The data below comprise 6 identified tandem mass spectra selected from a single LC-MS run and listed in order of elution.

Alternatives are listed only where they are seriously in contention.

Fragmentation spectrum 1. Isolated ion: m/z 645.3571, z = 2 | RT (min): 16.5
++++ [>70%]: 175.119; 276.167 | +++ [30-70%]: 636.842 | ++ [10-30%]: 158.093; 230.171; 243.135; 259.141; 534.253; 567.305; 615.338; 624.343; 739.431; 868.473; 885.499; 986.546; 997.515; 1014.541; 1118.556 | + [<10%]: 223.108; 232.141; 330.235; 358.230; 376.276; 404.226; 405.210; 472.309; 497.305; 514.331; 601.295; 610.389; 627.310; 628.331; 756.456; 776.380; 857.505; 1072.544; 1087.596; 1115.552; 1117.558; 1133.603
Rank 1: (+229.16)-QRLEEETR (99%)
Mods: a TMT 6/10/11-plex tag on the N-terminus; Molecular formula: C50[13C]4H93N16[15N]O19; Theoretical neutral mass: 1288.6938 Da; Matched intensity: 76%; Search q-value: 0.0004; Neutral mass: 1288.700 Da
Fragment matches: 175.119 y1 | 276.167 y2 | 405.210 y3 | 534.253 y4 | 776.380 y6 | 358.230 b1 | 514.331 b2 | 756.456 b4 | 885.499 b5 | 1014.541 b6 | 158.093 y1-NH3 | 259.141 y2-NH3 | 497.305 b2-NH3 | 610.389 b3-NH3 | 739.431 b4-NH3 | 868.473 b5-NH3 | 997.515 b6-NH3 | 330.235 a1 | 857.505 a5 | 986.546 a6 | 636.842 prec-NH3++ | 243.135 LE internal | 230.171 whole tag

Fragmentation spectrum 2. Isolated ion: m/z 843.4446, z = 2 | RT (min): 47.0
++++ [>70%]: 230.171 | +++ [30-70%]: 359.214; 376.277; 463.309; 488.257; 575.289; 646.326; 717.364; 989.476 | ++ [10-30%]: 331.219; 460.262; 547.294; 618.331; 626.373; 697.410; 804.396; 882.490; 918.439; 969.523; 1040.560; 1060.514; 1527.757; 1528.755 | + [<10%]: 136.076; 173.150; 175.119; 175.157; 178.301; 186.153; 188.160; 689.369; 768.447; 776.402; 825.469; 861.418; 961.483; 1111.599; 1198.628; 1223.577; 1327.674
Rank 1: (+229.16)-EESAASGGAAYSK(+229.16) (99%)
Mods: a TMT 6/10/11-plex tag on the N-terminus and a TMT 6/10/11-plex tag on K13; Molecular formula: C66[13C]8H118N16[15N]2O26; Theoretical neutral mass: 1684.8674 Da; Matched intensity: 91%; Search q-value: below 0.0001; Neutral mass: 1684.875 Da
Fragment matches: 376.277 y1 | 463.309 y2 | 626.373 y3 | 697.410 y4 | 768.447 y5 | 825.469 y6 | 882.490 y7 | 969.523 y8 | 1040.560 y9 | 1111.599 y10 | 1198.628 y11 | 1327.674 y12 | 359.214 b1 | 488.257 b2 | 575.289 b3 | 646.326 b4 | 717.364 b5 | 804.396 b6 | 861.418 b7 | 918.439 b8 | 989.476 b9 | 1060.514 b10 | 1223.577 b11 | 331.219 a1 | 460.262 a2 | 547.294 a3 | 618.331 a4 | 689.369 a5 | 776.402 a6 | 961.483 a9 | 136.076 immonium Y | 230.171 whole tag

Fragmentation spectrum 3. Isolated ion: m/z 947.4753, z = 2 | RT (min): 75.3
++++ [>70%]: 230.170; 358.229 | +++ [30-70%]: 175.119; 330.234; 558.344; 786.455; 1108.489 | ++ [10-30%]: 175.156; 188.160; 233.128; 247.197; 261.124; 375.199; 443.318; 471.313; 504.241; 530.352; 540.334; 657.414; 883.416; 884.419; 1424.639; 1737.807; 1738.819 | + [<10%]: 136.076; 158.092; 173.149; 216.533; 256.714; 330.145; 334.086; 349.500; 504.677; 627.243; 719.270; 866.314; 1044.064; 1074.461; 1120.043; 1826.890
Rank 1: (+229.16)-QLSVEPYSQEEAER (99%)
Mods: a TMT 6/10/11-plex tag on the N-terminus; Molecular formula: C78[13C]4H129N20[15N]O30; Theoretical neutral mass: 1892.9319 Da; Matched intensity: 71%; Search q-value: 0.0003; Neutral mass: 1892.936 Da
Fragment matches: 175.119 y1 | 375.199 y3 | 504.241 y4 | 1108.489 y9 | 358.229 b1 | 471.313 b2 | 558.344 b3 | 657.414 b4 | 786.455 b5 | 158.092 y1-NH3 | 540.334 b3-H2O | 330.234 a1 | 443.318 a2 | 530.352 a3 | 233.128 PY-CO internal | 261.124 PY internal | 136.076 immonium Y | 230.170 whole tag

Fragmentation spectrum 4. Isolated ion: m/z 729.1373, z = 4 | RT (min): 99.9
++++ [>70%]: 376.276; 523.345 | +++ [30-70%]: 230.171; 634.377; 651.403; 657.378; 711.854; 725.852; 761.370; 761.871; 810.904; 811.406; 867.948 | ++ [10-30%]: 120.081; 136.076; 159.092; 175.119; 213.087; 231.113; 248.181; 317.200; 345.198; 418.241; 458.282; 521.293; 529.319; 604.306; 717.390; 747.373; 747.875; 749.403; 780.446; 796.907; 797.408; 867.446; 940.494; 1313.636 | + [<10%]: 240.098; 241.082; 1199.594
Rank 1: (+229.16)-DLAQAPDMQGGHAVLIASEEQFK(+229.16) (99%)
Mods: a TMT 6/10/11-plex tag on the N-terminus and a TMT 6/10/11-plex tag on K23; Molecular formula: C122[13C]8H207N31[15N]2O40S; Theoretical neutral mass: 2912.5108 Da; Matched intensity: 77%; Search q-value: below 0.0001; Neutral mass: 2912.520 Da
Fragment matches: 376.276 y1 | 523.345 y2 | 651.403 y3 | 780.446 y4 | 345.198 b1 | 458.282 b2 | 529.319 b3 | 657.378 b4 | 940.494 b7 | 1199.594 b9 | 1313.636 b11 | 725.852 b12++ | 761.370 b13++ | 810.904 b14++ | 867.446 b15++ | 634.377 y3-NH3 | 317.200 a1 | 213.087 PD internal | 120.081 immonium F | 230.171 whole tag | 761.871 b13++ isotope | 811.406 b14++ isotope | 867.948 b15++ isotope

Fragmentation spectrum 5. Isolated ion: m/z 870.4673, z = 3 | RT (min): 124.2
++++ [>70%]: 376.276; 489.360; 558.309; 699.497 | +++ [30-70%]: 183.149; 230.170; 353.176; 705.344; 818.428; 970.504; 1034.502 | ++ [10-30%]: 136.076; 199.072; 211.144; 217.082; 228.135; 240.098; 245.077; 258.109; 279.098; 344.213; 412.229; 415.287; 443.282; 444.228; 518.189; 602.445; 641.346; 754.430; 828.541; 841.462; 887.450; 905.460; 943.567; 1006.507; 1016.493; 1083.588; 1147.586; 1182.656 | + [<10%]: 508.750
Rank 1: (+229.16)-NVDM(+15.99)LSELVQEYDEPILK(+229.16) (99%)
Mods: a TMT 6/10/11-plex tag on the N-terminus, oxidation on M4 and a TMT 6/10/11-plex tag on K18; Molecular formula: C110[13C]8H191N23[15N]2O38S; Theoretical neutral mass: 2608.3712 Da; Matched intensity: 93%; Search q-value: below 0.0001; Neutral mass: 2608.380 Da
Fragment matches: 376.276 y1 | 489.360 y2 | 602.445 y3 | 699.497 y4 | 828.541 y5 | 943.567 y6 | 344.213 b1 | 443.282 b2 | 558.309 b3 | 705.344 b4 | 818.428 b5 | 905.460 b6 | 1034.502 b7 | 1147.586 b8 | 641.346 b4-CH4SO | 754.430 b5-CH4SO | 841.462 b6-CH4SO | 887.450 b6-H2O | 970.504 b7-CH4SO | 1016.493 b7-H2O | 1083.588 b8-CH4SO | 1182.656 b9-CH4SO | 415.287 a2 | 1006.507 a7 | 183.149 PI-CO internal | 199.072 SE-H2O internal | 211.144 PI internal | 217.082 SE internal | 228.135 VQ internal | 240.098 QE-H2O internal | 245.077 DE internal | 258.109 QE internal | 279.098 YD internal | 136.076 immonium Y | 230.170 whole tag

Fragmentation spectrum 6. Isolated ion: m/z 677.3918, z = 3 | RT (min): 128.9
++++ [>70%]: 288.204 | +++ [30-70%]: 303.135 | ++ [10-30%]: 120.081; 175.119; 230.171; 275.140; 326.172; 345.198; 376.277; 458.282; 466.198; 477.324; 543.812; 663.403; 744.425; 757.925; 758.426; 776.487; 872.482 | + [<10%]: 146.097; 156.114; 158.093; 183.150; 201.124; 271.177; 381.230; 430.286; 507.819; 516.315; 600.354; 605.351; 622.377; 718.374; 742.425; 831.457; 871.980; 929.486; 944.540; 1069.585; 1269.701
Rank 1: (+229.16)-DIFRPLDILSDLDLR (99%)
Mods: a TMT 6/10/11-plex tag on the N-terminus; Molecular formula: C89[13C]4H153N22[15N]O27; Theoretical neutral mass: 2029.1411 Da; Matched intensity: 69%; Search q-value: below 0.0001; Neutral mass: 2029.154 Da
Fragment matches: 175.119 y1 | 288.204 y2 | 516.315 y4 | 718.374 y6 | 831.457 y7 | 944.540 y8 | 1269.701 y11 | 345.198 b1 | 458.282 b2 | 605.351 b3 | 381.230 b4++ | 543.812 b7++ | 600.354 b8++ | 757.925 b11++ | 871.980 b13++ | 158.093 y1-NH3 | 271.177 y2-NH3 | 744.425 b4-NH3 | 1069.585 b7-NH3 | 430.286 a2 | 201.124 LS internal | 326.172 PLD internal | 120.081 immonium F | 230.171 whole tag | 758.426 b11++ isotope | 872.482 b13++ isotope

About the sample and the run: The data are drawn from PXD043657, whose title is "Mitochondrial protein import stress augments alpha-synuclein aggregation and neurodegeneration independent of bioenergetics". Sample from Mus musculus. Recorded for this sample: material: spinal cord, Triton X-100 insoluble fraction; extract: 0.5% Triton X-100 insoluble fraction. Digestion was done with trypsin. The measurements were made on Orbitrap Fusion Lumos.